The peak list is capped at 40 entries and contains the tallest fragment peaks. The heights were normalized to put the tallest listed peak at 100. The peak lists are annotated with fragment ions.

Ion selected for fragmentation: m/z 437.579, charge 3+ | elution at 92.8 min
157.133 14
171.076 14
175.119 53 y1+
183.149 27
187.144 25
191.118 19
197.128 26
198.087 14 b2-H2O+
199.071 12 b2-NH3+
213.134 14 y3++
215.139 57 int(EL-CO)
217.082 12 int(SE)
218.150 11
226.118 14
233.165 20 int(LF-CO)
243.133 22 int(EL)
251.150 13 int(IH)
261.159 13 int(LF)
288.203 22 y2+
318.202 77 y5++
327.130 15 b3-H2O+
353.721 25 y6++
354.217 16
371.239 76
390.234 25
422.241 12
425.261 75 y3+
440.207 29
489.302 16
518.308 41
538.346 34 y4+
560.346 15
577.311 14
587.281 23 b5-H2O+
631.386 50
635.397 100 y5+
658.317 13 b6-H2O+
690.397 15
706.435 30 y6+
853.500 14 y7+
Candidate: QSELFAPIHLR (99%)
Calculated mass: 1309.7143 Da
Share of listed intensity explained: 59%
Taxon: Ruegeria pomeroyi
Neutral mass: 1309.715 Da

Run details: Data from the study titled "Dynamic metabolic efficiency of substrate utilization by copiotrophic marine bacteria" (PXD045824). Species listed for the study: Alteromonas macleodii and Ruegeria pomeroyi DSS-3. Experimental condition: strain: DSS-3; material: cells; medium: acetate. The digest was prepared with trypsin. Analysis was carried out on Orbitrap Fusion.